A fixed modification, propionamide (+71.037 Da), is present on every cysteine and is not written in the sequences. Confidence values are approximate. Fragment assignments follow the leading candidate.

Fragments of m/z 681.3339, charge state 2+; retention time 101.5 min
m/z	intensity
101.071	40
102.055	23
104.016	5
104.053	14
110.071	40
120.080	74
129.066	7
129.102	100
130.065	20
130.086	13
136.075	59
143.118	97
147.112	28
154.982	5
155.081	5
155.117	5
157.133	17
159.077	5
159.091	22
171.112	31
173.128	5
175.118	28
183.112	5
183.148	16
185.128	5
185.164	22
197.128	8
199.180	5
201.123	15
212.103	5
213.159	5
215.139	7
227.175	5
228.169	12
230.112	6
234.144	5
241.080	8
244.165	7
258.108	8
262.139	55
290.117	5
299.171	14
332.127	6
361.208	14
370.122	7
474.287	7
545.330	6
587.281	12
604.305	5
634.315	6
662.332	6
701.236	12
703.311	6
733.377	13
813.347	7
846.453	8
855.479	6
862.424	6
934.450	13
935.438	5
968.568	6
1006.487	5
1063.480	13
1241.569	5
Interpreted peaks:
- 262.139: y2 +KD
- 361.208: y3 +V
- 474.287: y4 +L
- 545.330: y5 +A
- 934.450: y8 +EME
- 1063.480: y9 +E
- 171.112: b2 +GI
- 299.171: b3 +Q
- 587.281: y10-H2O++
- 143.118: a2
- 332.127: internal MEA
- 101.071: imm(Q)
- 102.055: imm(E)
- 104.053: imm(M)
Likeliest peptide: GIQEEMEALVKD
Reliability: 0.99
Modifications: none | Formula: C57H96N14O22S | Calculated mass: 1360.6544 Da | Bonds covered: 7 of 11 | Protein: Dihydropyrimidinase-related protein 2 (DPYSL2, Q16555) | Protein positions: 147-158 | Peptide ends: one end was not made by the enzyme | Order not fixed by the main ion series: G1-I2, E5-E7, K11-D12

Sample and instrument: Organism of origin: Homo sapiens. Conditions of this sample: material: brain tissue, Brodmann area 39; extract: sarkosyl-insoluble fraction; clinical group: corticobasal degeneration. The digestion used trypsin. The spectra come from Q Exactive HF, and fragmentation was by HCD.